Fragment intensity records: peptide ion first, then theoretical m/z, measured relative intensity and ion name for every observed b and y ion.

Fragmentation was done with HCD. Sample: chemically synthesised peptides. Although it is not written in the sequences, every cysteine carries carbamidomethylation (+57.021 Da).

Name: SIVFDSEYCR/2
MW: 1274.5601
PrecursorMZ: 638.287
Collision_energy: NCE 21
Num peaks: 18
175.119 40 y1
201.123 699 b2
300.192 569 b3
335.150 50 y2
447.260 100 b4
488.695 60 y7 2+
498.213 110 y3
538.229 689 y8 2+
562.287 70 b5
594.771 20 y9 2+
627.255 80 y4
649.319 20 b6
714.288 240 y5
778.362 20 b7
829.315 569 y6
976.383 999 y7
1075.451 669 y8
1101.456 10 b9

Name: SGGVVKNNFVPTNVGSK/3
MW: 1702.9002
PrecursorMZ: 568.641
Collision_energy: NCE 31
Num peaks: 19
145.061 30 b2
147.113 10 y1
202.082 30 b3
291.166 40 y3
301.151 70 b4
351.693 180 y7 2+
378.704 40 b8 2+
390.235 40 y4
400.219 30 b5
452.238 50 b9 2+
504.278 80 y5
528.314 10 b6
605.325 70 y6
642.357 20 b7
702.378 999 y7
756.400 250 b8
801.446 60 y8
903.468 210 b9
1002.537 10 b10

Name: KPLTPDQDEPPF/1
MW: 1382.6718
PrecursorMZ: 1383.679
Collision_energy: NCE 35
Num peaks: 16
226.155 70 b2
263.139 230 y2
339.239 60 b3
360.192 999 y3
440.287 340 b4
489.234 20 y4
652.366 210 b6
732.320 10 y6
780.425 60 b7
895.452 330 b8
944.400 120 y8
1024.495 559 b9
1045.447 50 y9
1121.547 50 b10
1218.600 10 b11
1255.584 40 y11

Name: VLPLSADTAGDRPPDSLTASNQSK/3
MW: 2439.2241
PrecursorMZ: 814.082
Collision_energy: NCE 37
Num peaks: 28
147.113 292 y1
213.160 471 b2
234.145 640 y2
282.143 56 y5 2+
310.213 112 b3
362.203 236 y3
476.246 337 y4
563.278 438 y5
622.810 67 y12 2+
634.315 303 y6
700.860 303 y13 2+
735.363 225 y7
758.374 67 y14 2+
786.884 359 y15 2+
822.403 270 y16 2+
872.927 561 y17 2+
930.440 281 y18 2+
935.479 359 y9
965.959 225 y19 2+
1009.475 999 y20 2+
1066.017 270 y21 2+
1114.543 236 y22 2+
1147.559 56 y11
1244.612 292 y12
1400.713 56 y13
1515.740 79 y14
1572.761 79 y15
1643.798 56 y16

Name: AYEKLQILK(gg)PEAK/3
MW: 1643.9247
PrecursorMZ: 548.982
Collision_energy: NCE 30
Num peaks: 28
147.113 80 y1
218.150 270 y2
222.626 20 y4 2+
235.108 220 b2
343.695 40 y5 2+
347.193 30 y3
364.150 30 b3
367.198 50 b6 2+
400.237 80 y6 2+
423.740 10 b7 2+
444.245 999 y4
456.779 20 y7 2+
492.245 40 b4
577.351 30 y9 2+
601.351 20 b9 2+
605.329 80 b5
641.398 170 y10 2+
686.383 519 y5
705.919 529 y11 2+
714.398 10 b11 2+
733.388 270 b6
787.451 200 y12 2+
799.467 360 y6
846.472 190 b7
912.551 180 y7
959.556 70 b8
1040.610 80 y8
1153.694 80 y9

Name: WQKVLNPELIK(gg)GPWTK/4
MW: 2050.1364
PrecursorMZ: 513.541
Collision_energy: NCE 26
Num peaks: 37
147.113 80 y1
248.160 110 y2
266.150 100 y4 2+
294.661 80 y5 2+
315.145 50 b2
328.200 20 b5 2+
385.221 60 b6 2+
415.730 400 y6 2+
428.243 150 y10 3+
434.240 80 y3
443.240 20 b3
466.258 30 y11 3+
472.272 80 y7 2+
488.617 120 b11 3+
498.269 250 b8 2+
507.624 40 b12 3+
528.814 70 y8 2+
531.293 260 y4
542.309 70 b4
554.811 350 b9 2+
579.673 60 y14 3+
588.314 999 y5
611.353 170 b10 2+
622.360 50 y15 3+
635.684 40 b15 3+
641.861 569 y10 2+
655.393 80 b5
698.883 50 y11 2+
755.425 30 y12 2+
769.436 150 b6
804.959 40 y13 2+
809.459 30 b13 2+
830.452 330 y6
943.536 40 y7
995.531 60 b8
1056.620 40 y8
1108.615 80 b9

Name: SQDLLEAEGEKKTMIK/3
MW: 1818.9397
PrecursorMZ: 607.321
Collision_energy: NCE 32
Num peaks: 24
147.113 190 y1
216.098 609 b2
260.197 90 y2
331.125 360 b3
374.741 20 y6 2+
444.209 60 b4
467.773 70 y8 2+
492.285 70 y4
532.294 50 y9 2+
557.293 10 b5
567.813 270 y10 2+
620.380 60 y5
632.334 420 y11 2+
688.876 629 y12 2+
745.418 280 y13 2+
748.475 60 y6
802.932 999 y14 2+
866.961 20 y15 2+
877.518 20 y7
934.539 160 y8
1063.582 90 y9
1134.619 140 y10
1263.661 90 y11
1376.745 20 y12

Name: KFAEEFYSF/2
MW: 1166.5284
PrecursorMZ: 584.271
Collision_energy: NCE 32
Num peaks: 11
166.086 999 y1
253.118 809 y2
276.171 30 b2
347.208 40 b3
416.182 20 y3
476.250 60 b4
501.732 20 b8 2+
605.293 220 b5
752.361 480 b6
915.425 300 b7
1002.457 130 b8